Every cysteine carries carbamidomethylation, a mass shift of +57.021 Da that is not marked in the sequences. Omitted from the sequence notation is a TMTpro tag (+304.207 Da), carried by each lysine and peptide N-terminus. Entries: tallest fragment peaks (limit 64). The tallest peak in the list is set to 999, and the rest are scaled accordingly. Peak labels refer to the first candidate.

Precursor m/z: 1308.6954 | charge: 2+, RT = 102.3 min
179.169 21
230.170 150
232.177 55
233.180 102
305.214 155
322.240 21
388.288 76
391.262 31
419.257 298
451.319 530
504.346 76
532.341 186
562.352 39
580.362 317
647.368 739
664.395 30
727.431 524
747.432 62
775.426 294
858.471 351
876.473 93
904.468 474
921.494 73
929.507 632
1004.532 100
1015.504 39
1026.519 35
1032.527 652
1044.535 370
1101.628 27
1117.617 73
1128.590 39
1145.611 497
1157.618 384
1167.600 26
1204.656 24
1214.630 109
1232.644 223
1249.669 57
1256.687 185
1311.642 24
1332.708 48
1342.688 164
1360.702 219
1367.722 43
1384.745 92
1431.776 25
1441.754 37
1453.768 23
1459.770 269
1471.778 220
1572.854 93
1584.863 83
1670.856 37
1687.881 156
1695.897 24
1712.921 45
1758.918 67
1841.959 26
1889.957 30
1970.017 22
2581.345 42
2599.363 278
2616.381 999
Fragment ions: 451.32 y1 +K | 580.36 y2 +E | 727.43 y3 +F | 858.47 y4 +M | 929.51 y5 +A | 1044.54 y6 +D | 1157.62 y7 +L | 1256.69 y8 +V | 1384.75 y9 +Q | 1471.78 y10 +S | 1584.86 y11 +L | 1712.92 y12 +Q | 1841.96 y13 +E | 1970.02 y14 +Q | 419.26 b1 +N | 532.34 b2 +L | 647.37 b3 +D | 775.43 b4 +Q | 904.47 b5 +E | 1032.53 b6 +Q | 1145.61 b7 +L | 1232.64 b8 +S | 1360.70 b9 +Q | 1459.77 b10 +V | 1572.85 b11 +L | 1687.88 b12 +D | 1758.92 b13 +A | 1889.96 b14 +M | 562.35 y2-18 | 1026.52 y6-18 | 1367.72 y9-17 | 1453.77 y10-18 | 1695.90 y12-17 | 1015.50 b6-17 | 1128.59 b7-17 | 1214.63 b8-18 | 1342.69 b9-18 | 1441.75 b10-18 | 1670.86 b12-17 | 391.26 a1 | 504.35 a2 | 747.43 a4 | 876.47 a5 | 1004.53 a6 | 1117.62 a7 | 1204.66 a8 | 1332.71 a9 | 1431.78 a10 | 2616.38 p | 305.21 tag ion
Proposed peptide: NLDQEQLSQVLDAMFEK
Reliability: confident, 99%
Mods: only the fixed ones
Elemental formula: C102[13C]14H188N24[15N]4O37S
Matched intensity: 91%
Species: Rattus norvegicus
Observed mass: 2615.376 Da
Residues the ladder does not order: none

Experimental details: This one is from Rattus norvegicus. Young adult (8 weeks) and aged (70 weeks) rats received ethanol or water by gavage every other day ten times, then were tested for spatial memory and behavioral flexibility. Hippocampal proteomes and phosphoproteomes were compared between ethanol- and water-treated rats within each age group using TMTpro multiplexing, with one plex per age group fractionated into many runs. Conditions of this sample: material: hippocampus; time: aged (70 weeks old at start); tmt mix: ethanol gavage and water gavage rats; fraction: 17. Proteolysis: trypsin. Spectrometer: Q Exactive HF.